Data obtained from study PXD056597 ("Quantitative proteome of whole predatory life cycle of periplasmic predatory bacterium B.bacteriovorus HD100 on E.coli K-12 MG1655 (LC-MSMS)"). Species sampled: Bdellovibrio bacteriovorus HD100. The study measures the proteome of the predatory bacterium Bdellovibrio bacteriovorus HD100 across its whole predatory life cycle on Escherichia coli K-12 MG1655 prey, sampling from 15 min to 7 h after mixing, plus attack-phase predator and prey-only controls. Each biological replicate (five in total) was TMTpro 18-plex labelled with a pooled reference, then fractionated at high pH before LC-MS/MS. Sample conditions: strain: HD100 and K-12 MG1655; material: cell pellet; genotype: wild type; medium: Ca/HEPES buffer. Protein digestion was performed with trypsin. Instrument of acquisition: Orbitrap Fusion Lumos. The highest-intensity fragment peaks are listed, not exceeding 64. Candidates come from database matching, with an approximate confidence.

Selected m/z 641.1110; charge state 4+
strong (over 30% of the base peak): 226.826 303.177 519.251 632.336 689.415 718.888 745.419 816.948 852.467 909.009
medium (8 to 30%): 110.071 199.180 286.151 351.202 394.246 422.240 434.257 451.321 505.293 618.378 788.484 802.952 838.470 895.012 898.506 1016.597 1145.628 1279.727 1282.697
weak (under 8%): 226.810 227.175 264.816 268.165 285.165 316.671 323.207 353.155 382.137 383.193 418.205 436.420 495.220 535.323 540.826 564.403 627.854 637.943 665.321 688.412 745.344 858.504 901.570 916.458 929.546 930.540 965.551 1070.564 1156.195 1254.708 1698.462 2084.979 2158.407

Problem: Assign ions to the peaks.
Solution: [(110.071, "immonium H"), (199.180, "int(LI-CO)"), (227.175, "int(LI)"), (268.165, "int(PVA)"), (285.165, "y2-H2O"), (286.151, "y2-NH3"), (303.177, "y2"), (316.671, "y5^2"), (351.202, "int(PGPV)"), (382.137, "int(DEH)"), (418.205, "y3"), (422.240, "int(PGPVA)"), (434.257, "b1"), (495.220, "int(LDEH)"), (505.293, "b2"), (519.251, "y4"), (535.323, "int(PGPVAL)"), (618.378, "b3"), (632.336, "y5"), (689.415, "b4"), (718.888, "b11^2"), (745.419, "y6"), (788.484, "b5"), (816.948, "b13^2"), (852.467, "b14^2"), (858.504, "y7"), (901.570, "b6"), (909.009, "b15^2"), (929.546, "y8"), (965.551, "b16^2"), (1016.597, "b7"), (1145.628, "b8"), (1254.708, "a9"), (1279.727, "y12"), (1282.697, "b9")]

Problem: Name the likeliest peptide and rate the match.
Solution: [+304.2071]-EALAVLDEHPGPVALIITDQR (firm)

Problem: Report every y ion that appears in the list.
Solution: y2, y3, y4, y5, y6, y7, y8 and y12.

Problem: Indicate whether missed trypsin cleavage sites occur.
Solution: Missed cleavages: none.

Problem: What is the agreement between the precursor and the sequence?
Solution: The theoretical m/z is 641.1119, which gives an error of -1.4 ppm.